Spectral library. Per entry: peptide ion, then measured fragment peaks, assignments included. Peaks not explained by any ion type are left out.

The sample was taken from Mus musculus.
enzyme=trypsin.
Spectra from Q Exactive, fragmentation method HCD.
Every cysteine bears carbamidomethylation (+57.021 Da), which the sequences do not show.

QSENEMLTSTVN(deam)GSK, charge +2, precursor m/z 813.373
```text
[129.103]=126 <y1-H2O>
[198.088]=137 <b2-H2O>
[216.099]=219 <b2>
[244.094]=231 <int. EN>
[291.165]=415 <y3>
[406.196]=288 <y4>
[505.262]=215 <y5>
[571.199]=912 <b5-NH3>
[693.342]=537 <y7>
[702.240]=226 <b6-NH3>
[794.391]=999 <y8>
[804.361]=929 <precursor-H2O^2>
[907.470]=957 <y9>
[1038.515]=813 <y10>
```
Assignment confidence: confident, 99%

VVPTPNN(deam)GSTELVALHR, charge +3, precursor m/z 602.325
```text
[171.113]=228 <int. VA>
[171.149]=395 <a2>
[175.119]=249 <y1>
[181.097]=37 <int. PT-H2O>
[185.128]=34 <int. AL>
[185.165]=48 <int. LV-CO>
[199.108]=280 <int. PT>
[199.144]=38 <b2>
[212.103]=75 <int. PN>
[213.159]=52 <int. LV>
[312.177]=143 <y2>
[327.131]=50 <int. PNN(deam)>
[425.263]=91 <y3>
[496.297]=538 <y4>
[536.279]=156 <y15^3>
[595.367]=327 <y5>
[599.314]=74 <y11^2>
[704.861]=999 <y13^2>
[708.450]=212 <y6>
[755.389]=63 <y14^2>
[755.889]=78 <y14^2 iso1>
[803.912]=86 <y15^2>
[1082.600]=151 <y10>
[1197.619]=260 <y11>
[1311.670]=57 <y12>
```
Assignment confidence: confident, 99%